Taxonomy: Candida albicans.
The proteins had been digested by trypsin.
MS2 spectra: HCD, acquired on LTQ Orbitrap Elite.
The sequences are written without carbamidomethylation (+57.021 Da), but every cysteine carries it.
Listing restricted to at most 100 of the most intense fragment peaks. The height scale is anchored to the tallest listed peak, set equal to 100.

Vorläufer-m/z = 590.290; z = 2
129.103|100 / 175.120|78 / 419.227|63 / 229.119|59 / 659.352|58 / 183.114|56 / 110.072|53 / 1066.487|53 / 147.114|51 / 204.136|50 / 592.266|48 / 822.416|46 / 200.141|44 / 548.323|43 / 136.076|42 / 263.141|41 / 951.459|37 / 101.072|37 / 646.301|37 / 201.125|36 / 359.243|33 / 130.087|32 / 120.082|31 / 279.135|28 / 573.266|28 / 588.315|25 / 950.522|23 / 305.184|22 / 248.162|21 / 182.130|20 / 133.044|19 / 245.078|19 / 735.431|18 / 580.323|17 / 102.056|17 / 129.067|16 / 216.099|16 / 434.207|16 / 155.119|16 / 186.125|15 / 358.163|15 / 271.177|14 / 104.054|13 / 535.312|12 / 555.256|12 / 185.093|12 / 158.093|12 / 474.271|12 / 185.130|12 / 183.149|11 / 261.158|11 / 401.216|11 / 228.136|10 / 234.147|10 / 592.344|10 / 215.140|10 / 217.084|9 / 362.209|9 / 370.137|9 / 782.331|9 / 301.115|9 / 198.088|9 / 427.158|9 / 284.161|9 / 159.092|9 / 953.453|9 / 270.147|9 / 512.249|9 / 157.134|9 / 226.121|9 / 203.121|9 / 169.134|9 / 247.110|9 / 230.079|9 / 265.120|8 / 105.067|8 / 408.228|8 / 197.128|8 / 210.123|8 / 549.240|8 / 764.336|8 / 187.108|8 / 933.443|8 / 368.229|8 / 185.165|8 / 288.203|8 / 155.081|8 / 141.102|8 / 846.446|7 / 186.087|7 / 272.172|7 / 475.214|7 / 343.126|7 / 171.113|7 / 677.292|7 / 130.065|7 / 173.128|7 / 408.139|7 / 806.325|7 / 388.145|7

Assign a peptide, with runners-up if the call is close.
IDEYANDALR
Assignment confidence: 99%

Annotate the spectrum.
175.120: y1; 229.119: b2; 659.352: y6; 1066.487: y9; 592.266: b5; 822.416: y7; 136.076: immonium Y; 951.459: y8; 201.125: a2; 359.243: y3; 588.315: y5; 102.056: immonium E; 358.163: b3; 271.177: y2-17; 158.093: y1-17; 474.271: y4; 301.115: internal AND; 933.443: y8-18; 288.203: y2

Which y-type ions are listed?
y1, y2, y3, y4, y5, y6, y7, y8 and y9.

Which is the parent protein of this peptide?
Calcium-transporting ATPase (PMC1, Q5AJ65), residues 698 to 707.

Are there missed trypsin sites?
It has none.

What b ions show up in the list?
b2, b3 and b5.